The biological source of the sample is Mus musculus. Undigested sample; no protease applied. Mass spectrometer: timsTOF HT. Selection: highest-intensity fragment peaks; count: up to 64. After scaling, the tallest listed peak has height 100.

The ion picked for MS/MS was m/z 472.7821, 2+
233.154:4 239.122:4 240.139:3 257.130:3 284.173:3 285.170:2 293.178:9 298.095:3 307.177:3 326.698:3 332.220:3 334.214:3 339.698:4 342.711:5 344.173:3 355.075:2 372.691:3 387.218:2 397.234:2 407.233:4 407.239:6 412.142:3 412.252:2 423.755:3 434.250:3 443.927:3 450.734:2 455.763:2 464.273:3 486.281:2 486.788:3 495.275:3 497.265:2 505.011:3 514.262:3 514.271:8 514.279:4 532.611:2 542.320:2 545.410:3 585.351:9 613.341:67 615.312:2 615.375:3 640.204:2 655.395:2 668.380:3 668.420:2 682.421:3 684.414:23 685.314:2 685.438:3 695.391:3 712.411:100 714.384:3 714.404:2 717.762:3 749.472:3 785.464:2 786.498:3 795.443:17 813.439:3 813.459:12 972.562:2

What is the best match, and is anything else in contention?
#1 TGARQVVTL [0.99]

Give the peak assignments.
y2 = 233.154 | y3 = 332.220 | y7 = 786.498 | b5 = 514.271 | b6 = 613.341 | b6^2+ = 307.177 | b7 = 712.411 | b8 = 813.459 | b8^2+ = 407.233 | y5-17 = 542.320 | b7-17 = 695.391 | b8-18 = 795.443 | a5 = 486.281 | a6 = 585.351 | a7 = 684.414 | a8 = 785.464 | parent-17^2+ = 464.273 | internal RQ = 285.170

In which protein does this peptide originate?
3-ketoacyl-CoA thiolase A, peroxisomal (Acaa1a, Q921H8), residues 382 to 390; it is shared, with other genes numbering 1.